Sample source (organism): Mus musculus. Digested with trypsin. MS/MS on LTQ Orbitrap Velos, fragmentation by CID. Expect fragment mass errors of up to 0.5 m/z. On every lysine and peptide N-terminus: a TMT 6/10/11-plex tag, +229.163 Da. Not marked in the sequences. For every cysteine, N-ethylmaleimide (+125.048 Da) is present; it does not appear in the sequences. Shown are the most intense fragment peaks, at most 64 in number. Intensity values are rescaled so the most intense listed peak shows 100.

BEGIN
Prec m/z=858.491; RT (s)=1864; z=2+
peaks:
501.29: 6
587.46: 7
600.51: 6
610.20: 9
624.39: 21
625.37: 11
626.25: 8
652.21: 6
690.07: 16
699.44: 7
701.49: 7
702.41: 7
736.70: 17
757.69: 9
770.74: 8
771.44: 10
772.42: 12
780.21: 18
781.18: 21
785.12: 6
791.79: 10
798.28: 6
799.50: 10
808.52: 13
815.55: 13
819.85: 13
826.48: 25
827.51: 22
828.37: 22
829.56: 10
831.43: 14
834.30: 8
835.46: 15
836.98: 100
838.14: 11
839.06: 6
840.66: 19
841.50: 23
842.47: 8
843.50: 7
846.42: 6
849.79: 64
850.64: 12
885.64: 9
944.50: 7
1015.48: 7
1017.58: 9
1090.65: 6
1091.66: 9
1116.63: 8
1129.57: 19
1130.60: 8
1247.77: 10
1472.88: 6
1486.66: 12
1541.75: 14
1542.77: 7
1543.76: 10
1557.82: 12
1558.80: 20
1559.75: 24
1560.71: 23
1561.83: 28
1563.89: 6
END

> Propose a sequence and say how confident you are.
KNAISFQMYR
ID confidence: near certain, 99%
Other contenders: none in contention

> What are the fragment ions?
- y(6), 831.43
- y(8), 1015.48
- y(9), 1129.57
- b(1), 587.46
- b(2), 701.49
- b(3), 772.42
- b(4), 885.64
- b(7), 1247.77
- b(7)(2+), 624.39
- b(8)(2+), 690.07
- b(9), 1541.75
- b(9)(2+), 771.44
- parent-18(2+), 849.79
- y(9) iso1, 1130.60
- b(9) iso1, 1542.77

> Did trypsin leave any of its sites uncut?
Missed after K1; count 1.